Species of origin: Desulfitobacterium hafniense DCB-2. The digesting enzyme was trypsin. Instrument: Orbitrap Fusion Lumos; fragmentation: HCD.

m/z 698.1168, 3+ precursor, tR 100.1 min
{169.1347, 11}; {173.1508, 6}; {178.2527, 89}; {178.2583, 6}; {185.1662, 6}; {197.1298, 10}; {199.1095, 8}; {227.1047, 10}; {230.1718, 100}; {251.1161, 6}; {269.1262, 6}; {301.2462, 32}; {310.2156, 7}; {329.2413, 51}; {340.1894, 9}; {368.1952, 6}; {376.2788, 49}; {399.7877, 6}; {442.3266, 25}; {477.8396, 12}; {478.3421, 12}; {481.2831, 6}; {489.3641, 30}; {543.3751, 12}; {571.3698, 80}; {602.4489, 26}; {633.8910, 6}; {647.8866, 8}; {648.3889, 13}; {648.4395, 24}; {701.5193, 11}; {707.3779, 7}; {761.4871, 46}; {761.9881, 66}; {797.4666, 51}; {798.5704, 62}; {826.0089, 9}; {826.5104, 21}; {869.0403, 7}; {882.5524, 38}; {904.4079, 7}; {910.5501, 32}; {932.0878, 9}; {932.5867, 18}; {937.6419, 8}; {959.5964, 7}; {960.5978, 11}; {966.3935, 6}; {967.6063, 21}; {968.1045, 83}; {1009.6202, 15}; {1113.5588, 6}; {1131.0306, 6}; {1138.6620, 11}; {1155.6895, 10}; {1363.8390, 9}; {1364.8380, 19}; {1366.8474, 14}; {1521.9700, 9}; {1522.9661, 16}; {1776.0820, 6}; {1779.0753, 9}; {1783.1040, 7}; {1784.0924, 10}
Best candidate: (tmt)-VLEPELVERPVIIK(tmt), probability 99%
Elemental formula: C92[13C]8H172N20[15N]2O25
Calculated monoisotopic mass: 2091.3073 Da
Precursor mass error: +10.2 ppm
Explained intensity: 68%
Bonds covered: 12 of 13
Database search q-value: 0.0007
Protein match: Cell divisionFtsK/SpoIIIE (Dhaf_3131, B8G093)
Stretches of unproven order: P4-E5
Peaks accounted for: {"169.1347": "int. PV-28", "197.1298": "int. PV", "199.1095": "int. EP-28", "227.1047": "int. EP", "230.1718": "intact tag", "301.2462": "a1", "310.2156": "int. PVI", "329.2413": "b1", "340.1894": "int. LEP", "376.2788": "y1", "399.7877": "y5(2+)", "442.3266": "b2", "477.8396": "y6(2+)", "478.3421": "y6(2+) iso1", "489.3641": "y2", "543.3751": "a3", "571.3698": "b3", "602.4489": "y3", "647.8866": "b9(2+)", "648.3889": "b9(2+) iso1", "648.4395": "y9(2+)", "701.5193": "y4", "761.4871": "y11(2+)", "761.9881": "y11(2+) iso1", "797.4666": "b5", "798.5704": "y5", "826.0089": "y12(2+)", "882.5524": "y13(2+)", "910.5501": "b6", "937.6419": "y6-17", "1009.6202": "b7", "1138.6620": "b8", "1521.9700": "y11", "1522.9661": "y11 iso1"}